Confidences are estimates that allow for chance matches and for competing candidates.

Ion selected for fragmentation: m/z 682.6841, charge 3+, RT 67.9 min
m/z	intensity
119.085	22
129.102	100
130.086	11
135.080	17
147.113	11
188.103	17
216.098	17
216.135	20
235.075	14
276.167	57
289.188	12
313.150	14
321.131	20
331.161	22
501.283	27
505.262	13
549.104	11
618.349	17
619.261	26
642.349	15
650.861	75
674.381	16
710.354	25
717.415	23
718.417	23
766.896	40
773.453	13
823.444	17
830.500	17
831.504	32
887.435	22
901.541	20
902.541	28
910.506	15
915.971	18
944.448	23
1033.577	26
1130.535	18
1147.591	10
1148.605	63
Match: NTGQILADEGHHVVALDTR [very likely, 90%]
Mods: none | Molecular formula: C86H140N28O30 | Calculated mass: 2045.0290 Da | Precursor mass error: +0.7 ppm | Matched intensity: 24% | Bond coverage: 8 of 18 | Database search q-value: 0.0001 | Measured neutral mass: 2045.030 Da
Fragment annotation:
119.085	22	unassigned
129.102	100	unassigned
130.086	11	unassigned
135.080	17	unassigned
147.113	11	unassigned
188.103	17	a2
216.098	17	b2
216.135	20	unassigned
235.075	14	unassigned
276.167	57	y2
289.188	12	unassigned
313.150	14	unassigned
321.131	20	unassigned
331.161	22	unassigned
501.283	27	unassigned
505.262	13	unassigned
549.104	11	unassigned
618.349	17	unassigned
619.261	26	unassigned
642.349	15	unassigned
650.861	75	unassigned
674.381	16	y6
710.354	25	y13++
717.415	23	unassigned
718.417	23	unassigned
766.896	40	y14++
773.453	13	y7
823.444	17	y15++
830.500	17	unassigned
831.504	32	unassigned
887.435	22	unassigned
901.541	20	unassigned
902.541	28	unassigned
910.506	15	y8
915.971	18	y17++
944.448	23	unassigned
1033.577	26	unassigned
1130.535	18	unassigned
1147.591	10	unassigned
1148.605	63	unassigned

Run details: Biological source: Mycobacterium tuberculosis H37Rv. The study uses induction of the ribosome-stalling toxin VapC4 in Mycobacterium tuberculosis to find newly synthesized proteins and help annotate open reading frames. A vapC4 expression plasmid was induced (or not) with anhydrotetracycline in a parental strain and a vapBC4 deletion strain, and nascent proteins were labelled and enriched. Proteins were proteolysed with trypsin. The mass spectrometer was Orbitrap Eclipse.